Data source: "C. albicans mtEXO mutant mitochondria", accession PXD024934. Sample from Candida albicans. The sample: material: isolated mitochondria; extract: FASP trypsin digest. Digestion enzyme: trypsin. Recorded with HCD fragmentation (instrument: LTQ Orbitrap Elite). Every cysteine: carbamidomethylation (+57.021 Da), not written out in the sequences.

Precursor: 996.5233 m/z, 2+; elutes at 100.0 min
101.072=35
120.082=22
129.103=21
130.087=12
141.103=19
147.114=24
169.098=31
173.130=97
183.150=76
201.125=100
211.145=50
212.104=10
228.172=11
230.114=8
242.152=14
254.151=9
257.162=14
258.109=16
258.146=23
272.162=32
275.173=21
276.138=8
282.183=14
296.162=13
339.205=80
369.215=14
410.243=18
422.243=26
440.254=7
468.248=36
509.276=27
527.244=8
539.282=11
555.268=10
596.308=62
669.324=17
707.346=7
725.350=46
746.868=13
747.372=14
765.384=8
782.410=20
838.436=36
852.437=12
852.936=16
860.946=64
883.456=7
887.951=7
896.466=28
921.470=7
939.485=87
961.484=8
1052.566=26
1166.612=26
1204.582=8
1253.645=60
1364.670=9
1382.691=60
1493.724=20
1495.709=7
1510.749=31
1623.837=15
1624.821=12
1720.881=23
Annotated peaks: 201.125 (b2), 173.130 (a2), 939.485 (y8), 339.205 (internal PLQ), 183.150 (internal PL-CO), 860.946 (y15^2), 596.308 (y5), 1382.691 (y12), 1253.645 (y11), 211.145 (internal PL), 725.350 (y6), 838.436 (y7), 468.248 (internal PLQE), 101.072 (imm. Q), 272.162 (b3), 169.098 (internal AP), 1510.749 (y13), 896.466 (y16^2), 509.276 (y4), 422.243 (y3), 1166.612 (y10), 1052.566 (y9), 147.114 (y1), 258.146 (y2-NH3), 1720.881 (y15), 120.082 (imm. F), 275.173 (y2), 129.103 (y1-H2O), 1493.724 (y13-NH3), 141.103 (internal AP-CO), 410.243 (internal APLQ), 669.324 (internal PLQESN), 852.936 (y15-NH3^2 13C), 258.109 (internal QE), 1623.837 (y14), 747.372 (y13-NH3^2), 257.162 (y2-H2O), 242.152 (internal LQ), 282.183 (internal APL), 369.215 (b4), 746.868 (y13-H2O^2), 852.437 (y15-NH3^2), 130.087 (y1-NH3), 254.151 (b3-H2O), 1364.670 (y12-H2O), 276.138 (internal FQ), 230.114 (internal QE-CO), 887.951 (y16-NH3^2), 707.346 (y6-H2O), 921.470 (y8-H2O)
ID: TVAPLQESNITLESSFQK
P(correct): 99%
Competing matches: none
Chemical formula: C87H142N22O31; Backbone bonds with an ion: 16 of 17; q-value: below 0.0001; Species: Candida albicans